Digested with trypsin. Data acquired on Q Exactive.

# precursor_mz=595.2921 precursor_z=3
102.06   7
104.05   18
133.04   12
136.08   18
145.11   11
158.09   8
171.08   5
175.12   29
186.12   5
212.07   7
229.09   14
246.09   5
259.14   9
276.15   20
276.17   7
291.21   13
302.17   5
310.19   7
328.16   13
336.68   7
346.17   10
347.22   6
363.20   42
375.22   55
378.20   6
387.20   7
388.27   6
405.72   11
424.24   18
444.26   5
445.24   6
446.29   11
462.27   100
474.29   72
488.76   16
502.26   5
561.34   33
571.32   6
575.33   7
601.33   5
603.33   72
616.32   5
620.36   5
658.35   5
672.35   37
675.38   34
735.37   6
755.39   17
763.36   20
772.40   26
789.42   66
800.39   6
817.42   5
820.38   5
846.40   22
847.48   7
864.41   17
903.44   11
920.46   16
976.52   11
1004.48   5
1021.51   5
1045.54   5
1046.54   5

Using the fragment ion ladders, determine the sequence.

Precursor (3+) at m/z 595.2921: neutral mass 1782.854 Da.

In the y series, reading runs from the C-terminus and begins at water plus a proton (19.018):
y1 175.12: +156.10 = R
y2 276.17: +101.05 = T
y3 363.20: +87.03 = S
y4 462.27: +99.07 = V
y5 561.34: +99.07 = V
y6 675.38: +114.04 = N
y7 789.42: +114.04 = N
y8 920.46: +131.04 = M
y9 1021.51: +101.05 = T
Beyond the last y ion, up to the whole peptide (MH+): 762.35 = a gap, not read here

b series (read from the N-terminus; start 1.007, a proton):
b1 276.15: +275.14 = M with the terminal +144.10
b2 375.22: +99.07 = V
b3 474.29: +99.07 = V
b4 603.33: +129.04 = E
b5 763.36: +160.03 = C(+57.02)
b6 864.41: +101.05 = T

Matched peptide: [+144.1021]-MVVEC[+57.0215]TMNNVVSTR. Calculated mass: 1782.855 Da.

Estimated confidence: 99%
Fragment annotation: y4 (462.27), b3 (474.29), b4 (603.33), y7 (789.42), b2 (375.22), y3 (363.20), y6 (675.38), y5 (561.34), y1 (175.12), y7-NH3 (772.40), b6-H2O (846.40), b5 (763.36), b1 (276.15), imm. M (104.05), b6 (864.41), y8 (920.46), internal-NN (229.09), internal-NNV (328.16), imm. C(cam) (133.04), y8-NH3 (903.44), whole tag (145.11), a3 (446.29), y3-NH3 (346.17), y2-NH3 (259.14), y1-NH3 (158.09), a4 (575.33), imm. E (102.06), y2 (276.17), a2 (347.22), y4-NH3 (445.24), a5 (735.37), y6-NH3 (658.35), y4-H2O (444.26), internal-MN (246.09), y9 (1021.51), y9-NH3 (1004.48)